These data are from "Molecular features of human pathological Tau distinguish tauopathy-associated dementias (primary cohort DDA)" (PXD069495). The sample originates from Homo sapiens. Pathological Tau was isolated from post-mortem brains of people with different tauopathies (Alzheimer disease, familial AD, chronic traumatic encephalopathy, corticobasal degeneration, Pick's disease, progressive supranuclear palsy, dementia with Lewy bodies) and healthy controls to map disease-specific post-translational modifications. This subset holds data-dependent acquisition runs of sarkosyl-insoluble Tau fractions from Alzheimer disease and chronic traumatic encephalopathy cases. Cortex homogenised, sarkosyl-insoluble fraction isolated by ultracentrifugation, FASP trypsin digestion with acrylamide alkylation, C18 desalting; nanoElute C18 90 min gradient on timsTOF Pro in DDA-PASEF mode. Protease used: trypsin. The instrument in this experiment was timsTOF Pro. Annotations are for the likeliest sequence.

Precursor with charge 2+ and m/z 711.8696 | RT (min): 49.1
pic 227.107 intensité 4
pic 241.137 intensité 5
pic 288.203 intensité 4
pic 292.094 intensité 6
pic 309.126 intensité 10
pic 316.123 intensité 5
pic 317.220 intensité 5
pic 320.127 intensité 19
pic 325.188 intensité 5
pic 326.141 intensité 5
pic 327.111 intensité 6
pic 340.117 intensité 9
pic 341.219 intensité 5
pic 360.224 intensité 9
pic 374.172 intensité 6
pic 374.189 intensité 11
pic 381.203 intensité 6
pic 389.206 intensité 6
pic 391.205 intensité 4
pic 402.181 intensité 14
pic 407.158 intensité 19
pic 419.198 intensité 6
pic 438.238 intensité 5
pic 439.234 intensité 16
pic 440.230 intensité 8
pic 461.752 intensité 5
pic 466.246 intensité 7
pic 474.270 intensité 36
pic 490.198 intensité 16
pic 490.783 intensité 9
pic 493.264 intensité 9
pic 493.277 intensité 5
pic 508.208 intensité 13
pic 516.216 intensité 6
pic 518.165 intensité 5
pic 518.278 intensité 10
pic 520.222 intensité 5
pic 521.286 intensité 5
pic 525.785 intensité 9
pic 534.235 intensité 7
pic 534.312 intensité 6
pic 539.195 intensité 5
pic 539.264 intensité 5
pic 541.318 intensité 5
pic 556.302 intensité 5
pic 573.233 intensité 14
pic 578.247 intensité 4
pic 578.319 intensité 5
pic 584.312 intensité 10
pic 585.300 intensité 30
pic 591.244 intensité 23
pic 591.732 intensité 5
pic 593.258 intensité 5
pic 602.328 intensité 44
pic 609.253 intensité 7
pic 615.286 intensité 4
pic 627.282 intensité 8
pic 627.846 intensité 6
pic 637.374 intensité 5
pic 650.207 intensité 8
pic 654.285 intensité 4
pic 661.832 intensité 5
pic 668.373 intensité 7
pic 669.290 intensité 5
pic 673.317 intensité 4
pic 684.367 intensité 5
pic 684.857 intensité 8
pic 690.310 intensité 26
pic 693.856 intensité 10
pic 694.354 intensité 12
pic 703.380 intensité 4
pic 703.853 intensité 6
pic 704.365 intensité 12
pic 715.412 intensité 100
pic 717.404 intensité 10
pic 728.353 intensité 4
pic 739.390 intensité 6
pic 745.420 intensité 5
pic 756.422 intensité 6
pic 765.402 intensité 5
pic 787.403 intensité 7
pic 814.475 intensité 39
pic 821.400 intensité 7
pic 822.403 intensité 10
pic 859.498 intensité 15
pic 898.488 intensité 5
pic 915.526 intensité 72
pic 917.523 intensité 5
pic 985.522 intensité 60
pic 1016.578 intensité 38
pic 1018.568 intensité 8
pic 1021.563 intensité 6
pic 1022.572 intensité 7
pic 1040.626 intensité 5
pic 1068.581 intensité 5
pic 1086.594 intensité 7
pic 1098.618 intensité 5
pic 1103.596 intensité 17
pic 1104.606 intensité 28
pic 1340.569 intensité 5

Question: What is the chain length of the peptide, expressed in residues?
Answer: Its length is 13 residues.

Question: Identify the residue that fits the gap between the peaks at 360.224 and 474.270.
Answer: The spacing comes out at 114.046. That corresponds to asparagine (N), residue mass 114.043.

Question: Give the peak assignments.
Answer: 320.127: b3, 341.219: internal-VIQ, 360.224: y3, 389.206: internal-STTV, 407.158: b4, 474.270: y4, 490.198: b5-H2O, 508.208: b5, 585.300: y5-NH3, 591.244: b6-H2O, 602.328: y5, 609.253: b6, 690.310: b7-H2O, 715.412: y6, 814.475: y7, 821.400: b8, 898.488: y8-NH3, 915.526: y8, 1016.578: y9, 1086.594: y10-NH3, 1103.596: y10

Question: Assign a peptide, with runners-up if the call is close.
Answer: GDFSTTVIQNVNK
Confidence in the match: very strong
Competing matches: none close

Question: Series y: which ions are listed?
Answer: y3, y4, y5, y6, y7, y8, y9 and y10.

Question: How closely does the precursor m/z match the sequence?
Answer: Calc. m/z 711.8648, error +6.7 ppm.

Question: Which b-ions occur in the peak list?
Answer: b3, b4, b5, b6 and b8.